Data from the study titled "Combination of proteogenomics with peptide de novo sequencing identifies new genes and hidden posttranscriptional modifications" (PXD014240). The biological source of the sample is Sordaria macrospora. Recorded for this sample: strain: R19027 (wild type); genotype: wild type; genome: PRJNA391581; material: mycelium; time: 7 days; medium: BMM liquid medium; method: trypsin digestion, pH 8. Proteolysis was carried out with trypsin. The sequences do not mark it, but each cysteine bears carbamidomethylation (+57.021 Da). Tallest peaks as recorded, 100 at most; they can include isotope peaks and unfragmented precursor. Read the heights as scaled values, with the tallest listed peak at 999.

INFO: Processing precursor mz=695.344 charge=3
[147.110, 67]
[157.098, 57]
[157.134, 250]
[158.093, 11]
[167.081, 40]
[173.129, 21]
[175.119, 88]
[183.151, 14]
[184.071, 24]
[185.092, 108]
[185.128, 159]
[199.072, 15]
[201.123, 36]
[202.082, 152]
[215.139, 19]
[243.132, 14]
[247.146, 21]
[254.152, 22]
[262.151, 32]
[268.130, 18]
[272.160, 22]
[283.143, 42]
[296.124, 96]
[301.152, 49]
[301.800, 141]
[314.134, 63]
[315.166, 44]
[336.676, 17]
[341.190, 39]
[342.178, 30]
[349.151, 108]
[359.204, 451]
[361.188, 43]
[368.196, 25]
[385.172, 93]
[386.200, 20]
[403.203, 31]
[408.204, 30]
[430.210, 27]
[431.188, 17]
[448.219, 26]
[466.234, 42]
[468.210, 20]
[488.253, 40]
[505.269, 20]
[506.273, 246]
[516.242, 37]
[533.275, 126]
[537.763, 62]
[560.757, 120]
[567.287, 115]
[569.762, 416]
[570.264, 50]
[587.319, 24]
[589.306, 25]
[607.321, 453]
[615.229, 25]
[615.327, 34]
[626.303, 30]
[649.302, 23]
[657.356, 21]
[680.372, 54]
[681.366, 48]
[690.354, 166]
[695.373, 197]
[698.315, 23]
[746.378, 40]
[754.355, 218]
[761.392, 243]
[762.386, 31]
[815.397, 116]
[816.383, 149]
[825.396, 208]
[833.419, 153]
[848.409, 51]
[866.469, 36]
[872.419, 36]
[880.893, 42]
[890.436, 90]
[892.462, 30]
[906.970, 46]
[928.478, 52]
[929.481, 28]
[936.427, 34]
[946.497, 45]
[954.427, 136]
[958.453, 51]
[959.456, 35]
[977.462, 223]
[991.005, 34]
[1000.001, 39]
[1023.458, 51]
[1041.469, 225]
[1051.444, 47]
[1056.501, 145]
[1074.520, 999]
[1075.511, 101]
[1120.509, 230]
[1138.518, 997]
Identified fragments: [(175.119, "y1 +R"), (262.151, "y2 +S"), (359.204, "y3 +P"), (506.273, "y4 +F"), (607.321, "y5 +T"), (754.355, "y6 +M[Oxidation]"), (825.396, "y7 +A"), (954.427, "y8 +E"), (1041.469, "y9 +S"), (1138.518, "y10 +P"), (569.762, "y10++"), (626.303, "y11++ +L"), (185.128, "b2 +AL"), (272.160, "b3 +S"), (386.200, "b4 +N"), (533.275, "b5 +F"), (746.378, "b7 +VN"), (833.419, "b8 +S"), (946.497, "b9 +L"), (158.093, "y1-NH3"), (341.190, "y3-H2O"), (342.178, "y3-NH3"), (589.306, "y5-H2O"), (690.354, "y6-CH4SO"), (761.392, "y7-CH4SO"), (890.436, "y8-CH4SO"), (936.427, "y8-H2O"), (977.462, "y9-CH4SO"), (1023.458, "y9-H2O"), (1074.520, "y10-CH4SO"), (1120.509, "y10-H2O"), (537.763, "y10-CH4SO++"), (560.757, "y10-H2O++"), (254.152, "b3-H2O"), (368.196, "b4-H2O"), (516.242, "b5-NH3"), (815.397, "b8-H2O"), (816.383, "b8-NH3"), (928.478, "b9-H2O"), (157.134, "a2"), (157.098, "internal PS-CO"), (167.081, "internal PS-H2O"), (173.129, "internal LS-CO"), (184.071, "internal SN-H2O"), (185.092, "internal PS"), (201.123, "internal LS"), (202.082, "internal SN"), (247.146, "internal FV"), (283.143, "internal VNS-H2O"), (296.124, "internal PSE-H2O"), (301.152, "internal VNS"), (314.134, "internal PSE"), (315.166, "internal LSN"), (349.151, "internal SNF"), (361.188, "internal NFV"), (385.172, "internal PSEA"), (448.219, "internal SNFV"), (570.264, "y10++ 13C"), (929.481, "b9-H2O 13C")]
Call: ALSNFVNSLPSEAM[Oxidation]TFPSR (confident)
Modified residues: oxidation on M14
Formula: C91H142N24O30S
Backbone bonds with an ion: 16 of 18
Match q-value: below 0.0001
Protein match: Presequence protease, mitochondrial (SMACR_03968, A0A8S9A362)
Organism: Sordaria macrospora
Measured neutral mass: 2083.010 Da